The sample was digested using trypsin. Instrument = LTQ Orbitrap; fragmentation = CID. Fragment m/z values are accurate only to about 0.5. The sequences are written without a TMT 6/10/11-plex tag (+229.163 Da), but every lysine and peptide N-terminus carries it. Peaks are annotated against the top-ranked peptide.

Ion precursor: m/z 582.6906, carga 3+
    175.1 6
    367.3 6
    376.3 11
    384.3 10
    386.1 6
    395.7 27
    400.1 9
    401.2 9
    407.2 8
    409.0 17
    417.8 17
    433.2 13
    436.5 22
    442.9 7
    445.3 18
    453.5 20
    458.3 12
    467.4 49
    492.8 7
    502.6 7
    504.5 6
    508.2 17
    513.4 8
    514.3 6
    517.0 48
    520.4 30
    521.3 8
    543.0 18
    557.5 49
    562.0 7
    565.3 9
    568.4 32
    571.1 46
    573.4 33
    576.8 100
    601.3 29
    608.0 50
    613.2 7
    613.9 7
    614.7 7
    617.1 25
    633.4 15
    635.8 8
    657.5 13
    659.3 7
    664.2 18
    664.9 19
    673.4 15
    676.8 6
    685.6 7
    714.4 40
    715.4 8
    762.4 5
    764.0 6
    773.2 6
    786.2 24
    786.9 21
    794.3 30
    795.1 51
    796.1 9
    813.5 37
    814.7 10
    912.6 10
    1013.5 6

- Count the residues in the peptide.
  Residues: 13.

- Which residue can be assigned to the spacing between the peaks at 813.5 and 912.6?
  Observed difference: 99.1. Matching residue: valine (V). Residue mass: 99.1.

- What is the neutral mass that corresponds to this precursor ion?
  Neutral mass = 3 × (m/z − 1.00728) = 1745.050 Da.

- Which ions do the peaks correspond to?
  - 175.1: y1 +R
- 601.3: y5
- 714.4: y6 +L
- 813.5: y7 +V
- 407.2: y7 2+
- 912.6: y8 +V
- 1013.5: y9 +T
- 386.1: b1 +R
- 367.3: b4 2+ +PLH
- 417.8: b5 2+ +T
- 467.4: b6 2+ +V
- 517.0: b7 2+ +V
- 573.4: b8 2+ +L
- 617.1: b9 2+ +S
- 673.4: b10 2+ +L
- 786.9: b12 2+ +PE
- 458.3: b6-H2O 2+
- 608.0: b9-H2O 2+
- 568.4: a3
- 384.3: y10 3+ or y3-NH3
- 576.8: p-H2O 3+
- 715.4: y6 isotope

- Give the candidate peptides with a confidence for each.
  {"RPLHTVVLSLPER": 0.99}

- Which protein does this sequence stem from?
  Cerebral cavernous malformations 2 protein (CCM2, Q9BSQ5), residues 40 to 52.